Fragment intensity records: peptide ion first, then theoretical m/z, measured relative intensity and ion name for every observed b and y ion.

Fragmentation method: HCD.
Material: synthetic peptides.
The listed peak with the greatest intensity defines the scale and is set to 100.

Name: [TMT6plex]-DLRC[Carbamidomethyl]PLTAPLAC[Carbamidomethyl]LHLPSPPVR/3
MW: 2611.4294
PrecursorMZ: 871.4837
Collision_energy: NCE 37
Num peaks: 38
175.119 50 y1
186.124 4 y3++
307.695 5 b3++
345.197 17 b1
371.240 5 y3
387.710 4 b4++
436.237 2 b5++
458.281 5 b2
468.293 25 y4
492.779 7 b6++
543.302 15 b7++
555.325 7 y5
578.821 23 b8++
614.382 6 b3
627.347 17 b9++
652.378 100 y6
683.889 28 b10++
719.408 23 b11++
765.462 31 y7
799.423 24 b12++
855.965 9 b13++
871.493 51 y16++
902.521 28 y8
924.495 8 b14++
984.550 8 b6
1015.605 10 y9
1029.563 3 b16++
1085.598 6 b7
1134.627 4 y20++
1156.635 13 b8
1175.635 13 y10
1246.672 8 y11
1253.687 4 b9
1359.757 4 y12
1366.771 4 b10
1437.809 4 b11
1456.809 10 y13
1527.846 4 y14

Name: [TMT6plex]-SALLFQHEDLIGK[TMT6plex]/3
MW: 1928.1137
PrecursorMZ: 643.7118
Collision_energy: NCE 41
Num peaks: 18
317.202 10 b1
376.276 21 y1
388.239 34 b2
433.297 73 y2
501.323 88 b3
513.800 6 b7++
520.801 1 y7++
546.381 38 y3
578.322 4 b8++
614.407 100 b4
635.835 19 b9++
659.465 22 y4
692.377 2 b10++
761.476 43 b5
774.492 24 y5
889.534 35 b6
903.535 15 y6
1040.594 4 y7

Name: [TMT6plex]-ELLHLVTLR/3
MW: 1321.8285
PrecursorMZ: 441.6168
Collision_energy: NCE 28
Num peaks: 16
175.119 9 y1
288.203 3 y2
359.213 6 b1
361.724 95 b4++
369.735 29 y6++
389.251 26 y3
418.266 22 b5++
467.800 5 b6++
472.297 27 b2
482.819 2 y8++
488.319 77 y4
518.324 2 b7++
585.381 100 b3
601.403 78 y5
722.440 14 b4
738.462 8 y6

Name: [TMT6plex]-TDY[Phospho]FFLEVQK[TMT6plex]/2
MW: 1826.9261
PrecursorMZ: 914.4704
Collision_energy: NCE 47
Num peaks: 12
331.218 23 b1
376.276 44 y1
446.245 100 b2
504.334 16 y2
603.403 10 y3
689.274 23 b3
732.445 7 y4
836.343 16 b4
845.529 4 y5
983.411 11 b5
1096.495 3 b6
1225.538 2 b7

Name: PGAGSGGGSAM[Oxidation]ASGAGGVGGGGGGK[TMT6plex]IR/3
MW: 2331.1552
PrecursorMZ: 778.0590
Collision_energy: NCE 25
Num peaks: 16
155.081 100 b2
175.119 50 y1
226.119 100 b3
283.140 67 b4
370.172 67 b5
427.194 17 b6
494.298 67 y9++
543.833 17 y10++
572.343 17 y11++
600.854 67 y12++
628.269 33 b9
636.373 33 y13++
664.883 67 y14++
699.306 17 b10
708.399 100 y15++
743.918 100 y16++

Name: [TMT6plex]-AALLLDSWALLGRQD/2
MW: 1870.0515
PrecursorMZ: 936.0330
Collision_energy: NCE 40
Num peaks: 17
301.207 73 b1
372.244 100 b2
475.226 20 y4
485.328 94 b3
588.310 13 y5
598.413 60 b4
701.394 15 y6
711.497 19 b5
772.431 12 y7
826.524 49 b6
913.556 29 b7
958.510 14 y8
1045.542 99 y9
1160.569 16 y10
1273.654 15 y11
1386.738 11 y12
1570.859 9 y14

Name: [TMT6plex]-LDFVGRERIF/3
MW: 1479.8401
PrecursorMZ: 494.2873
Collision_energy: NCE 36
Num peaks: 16
166.086 19 y1
279.170 3 y2
343.254 8 b1
360.711 1 y5++
389.222 2 y6++
435.271 8 y3
438.756 26 y7++
458.281 100 b2
459.274 24 b6++
512.290 70 y8++
523.795 6 b7++
564.314 8 y4
569.804 7 y9++
601.846 2 b8++
605.350 53 b3
704.418 4 b4